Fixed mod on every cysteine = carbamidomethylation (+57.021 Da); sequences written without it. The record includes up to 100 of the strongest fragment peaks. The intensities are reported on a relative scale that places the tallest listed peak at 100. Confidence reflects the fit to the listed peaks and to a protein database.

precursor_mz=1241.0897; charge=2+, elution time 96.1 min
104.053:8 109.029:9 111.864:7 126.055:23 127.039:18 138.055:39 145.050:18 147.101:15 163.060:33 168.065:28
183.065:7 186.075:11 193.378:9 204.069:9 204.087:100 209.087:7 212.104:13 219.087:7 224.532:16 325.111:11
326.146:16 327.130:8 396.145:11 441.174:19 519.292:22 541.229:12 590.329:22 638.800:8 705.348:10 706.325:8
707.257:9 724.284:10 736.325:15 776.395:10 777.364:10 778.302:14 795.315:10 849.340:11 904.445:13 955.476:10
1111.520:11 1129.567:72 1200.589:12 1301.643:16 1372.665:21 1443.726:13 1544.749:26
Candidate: DPNNPDAAAATAATAPGAGAADAGPAFK
Certainty: almost certain
Molecular formula: C105H161N31O39; Theoretical neutral mass: 2480.1568 Da; Error: +3.2 ppm; Intensity explained: 41%; Backbone bonds with an ion: 15 of 27; From protein: Cilia-and flagella-associated protein 96 (CHLRE_03g146127v5, A8J2Y0); Location: 254-281; Precursor neutral mass: 2480.165 Da; Order not shown by the fragments: D1-N3, P5-A7, P16-A18, G19-A20, G24-K28
Peak assignments:
m/z 326.146: int. PNN
m/z 327.130: b3
m/z 441.174: b4
m/z 519.292: y5
m/z 590.329: y6
m/z 705.348: y7
m/z 707.257: b7-NH3
m/z 724.284: b7
m/z 776.395: y8
m/z 778.302: b8-NH3
m/z 795.315: b8
m/z 849.340: b9-NH3
m/z 904.445: y10
m/z 1129.567: y13
m/z 1200.589: y14
m/z 1301.643: y15
m/z 1372.665: y16
m/z 1443.726: y17
m/z 1544.749: y18

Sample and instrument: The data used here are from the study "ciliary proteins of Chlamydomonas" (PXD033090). Organism of origin: Chlamydomonas reinhardtii. Experimental condition: strain: 21gr (CC-1690, mt+); genotype: wild type; material: cilia. The peptides result from digestion with trypsin. Peptides were fragmented with HCD and the spectra were recorded on Q Exactive HF.